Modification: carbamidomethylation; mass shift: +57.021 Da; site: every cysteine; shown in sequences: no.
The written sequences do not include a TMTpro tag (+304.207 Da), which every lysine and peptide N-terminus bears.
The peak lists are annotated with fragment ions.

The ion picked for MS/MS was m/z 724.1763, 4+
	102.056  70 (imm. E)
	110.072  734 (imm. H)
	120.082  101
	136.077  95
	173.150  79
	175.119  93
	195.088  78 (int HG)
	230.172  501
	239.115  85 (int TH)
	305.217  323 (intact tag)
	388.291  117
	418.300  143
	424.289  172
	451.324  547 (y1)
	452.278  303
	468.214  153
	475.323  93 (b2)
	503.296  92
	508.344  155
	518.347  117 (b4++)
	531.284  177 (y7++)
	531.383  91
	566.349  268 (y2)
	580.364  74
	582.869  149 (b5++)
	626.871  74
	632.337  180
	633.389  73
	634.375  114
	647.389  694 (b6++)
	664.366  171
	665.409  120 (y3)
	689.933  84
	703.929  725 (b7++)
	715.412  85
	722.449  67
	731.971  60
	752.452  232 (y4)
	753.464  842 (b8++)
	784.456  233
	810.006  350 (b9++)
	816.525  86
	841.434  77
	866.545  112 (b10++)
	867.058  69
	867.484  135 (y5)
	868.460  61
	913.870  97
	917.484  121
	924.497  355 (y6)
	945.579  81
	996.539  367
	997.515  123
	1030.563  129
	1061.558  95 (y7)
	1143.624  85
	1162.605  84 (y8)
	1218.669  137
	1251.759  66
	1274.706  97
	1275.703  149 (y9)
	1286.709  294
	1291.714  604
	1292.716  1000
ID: GLQKEEIVLLTHGDSVDK (prob. 0.98)
Modified residues: only the fixed ones | Elemental formula: C110[13C]21H220N26[15N]6O39 | Error: +0.7 ppm | Share of listed intensity explained: 49% | Cleavages seen: 15 of 17 | Taxon: Mus musculus | Observed mass: 2892.676 Da | Residues the ladder does not order: G1-L2, Q3-K4

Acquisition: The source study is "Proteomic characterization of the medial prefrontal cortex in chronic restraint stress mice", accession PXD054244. This one is from Mus musculus. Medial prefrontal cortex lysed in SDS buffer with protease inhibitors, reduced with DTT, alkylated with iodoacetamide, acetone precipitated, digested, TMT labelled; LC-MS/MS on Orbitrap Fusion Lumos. Sample conditions: material: medial prefrontal cortex. Peptides were produced with trypsin as the protease. The spectra were recorded on Orbitrap Fusion Lumos.